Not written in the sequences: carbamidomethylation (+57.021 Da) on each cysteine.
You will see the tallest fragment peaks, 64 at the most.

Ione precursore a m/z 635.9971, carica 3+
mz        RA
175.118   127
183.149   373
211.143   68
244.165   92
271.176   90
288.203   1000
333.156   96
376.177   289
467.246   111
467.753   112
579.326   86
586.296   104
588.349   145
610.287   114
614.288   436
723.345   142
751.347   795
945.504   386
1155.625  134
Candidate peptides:
- RQEAEHPIEEVGKDLR: 90%
Modified residues: none | Formula: C80H132N26O28 | Calculated monoisotopic mass: 1904.9704 Da | Precursor mass error: -0.5 ppm | Explained intensity: 86% | Precursor neutral mass: 1904.969 Da
Assigned peaks:
175.118	y1
183.149	internal-PI-CO
211.143	internal-PI
271.176	y2-NH3
288.203	y2
376.177	b6++
586.296	a5
588.349	y5
610.287	b10++
614.288	b5
751.347	b6
945.504	y8
1155.625	y10

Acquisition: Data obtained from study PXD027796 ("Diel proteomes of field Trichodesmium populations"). The sample: organism: Trichodesmium; material: colonies of mixed morphology; setting: open ocean surface, subtropical Atlantic; extract: SDS protein extract, tryptic digest. Proteins were subjected to digestion with trypsin. Instrument of acquisition: Q Exactive HF.